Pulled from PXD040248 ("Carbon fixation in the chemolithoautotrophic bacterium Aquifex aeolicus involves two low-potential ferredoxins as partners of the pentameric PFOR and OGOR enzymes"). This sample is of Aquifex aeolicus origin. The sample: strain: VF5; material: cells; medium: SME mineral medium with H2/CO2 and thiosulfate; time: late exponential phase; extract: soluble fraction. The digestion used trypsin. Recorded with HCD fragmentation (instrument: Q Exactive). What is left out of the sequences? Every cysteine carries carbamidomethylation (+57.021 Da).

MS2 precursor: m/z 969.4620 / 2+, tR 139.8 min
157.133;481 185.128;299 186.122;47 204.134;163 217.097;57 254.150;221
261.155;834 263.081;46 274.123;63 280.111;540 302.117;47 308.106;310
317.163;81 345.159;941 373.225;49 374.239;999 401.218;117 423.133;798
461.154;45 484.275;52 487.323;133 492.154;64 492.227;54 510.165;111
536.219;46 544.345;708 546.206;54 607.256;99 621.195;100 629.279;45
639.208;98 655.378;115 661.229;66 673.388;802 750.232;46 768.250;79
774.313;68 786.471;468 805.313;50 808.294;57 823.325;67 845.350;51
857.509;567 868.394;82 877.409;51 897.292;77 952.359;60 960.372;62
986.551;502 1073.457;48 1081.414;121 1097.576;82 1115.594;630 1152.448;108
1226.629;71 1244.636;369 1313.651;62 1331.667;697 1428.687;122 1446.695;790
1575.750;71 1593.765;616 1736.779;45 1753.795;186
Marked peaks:
ion	m/z
y2 +GK	204.134
y3 +G	261.155
y4 +L	374.239
y5 +I	487.323
y6 +G	544.345
y7 +E	673.388
y8 +I	786.471
y9 +A	857.509
y10 +E	986.551
y11 +E	1115.594
y12 +E	1244.636
y13 +S	1331.667
y14 +D	1446.695
y15 +F	1593.765
y16 +C	1753.795
y16²⁺	877.409
b2 +AI	185.128
b3 +C	345.159
b4 +F	492.227
b5 +D	607.256
b7 +SE	823.325
b9 +EE	1081.414
b10 +A	1152.448
y2-H2O	186.122
y7-H2O	655.378
y11-H2O	1097.576
y12-H2O	1226.629
y13-H2O	1313.651
y14-H2O	1428.687
y15-H2O	1575.750
y16-NH3	1736.779
y16-H2O²⁺	868.394
b7-H2O	805.313
a2	157.133
a3	317.163
internal IC	274.123
internal CF-CO	280.111
internal CF	308.106
internal CFD	423.133
internal DSEE	461.154
internal CFDS	510.165
internal ICFD	536.219
Candidates: {"AICFDSEEEAIEGILGGK": 0.99}
Explained intensity: 90%
Backbone bonds with an ion: 15 of 17
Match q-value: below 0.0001
Protein's organism: Aquifex aeolicus
Order not fixed by the main ion series: A1-I2, G17-K18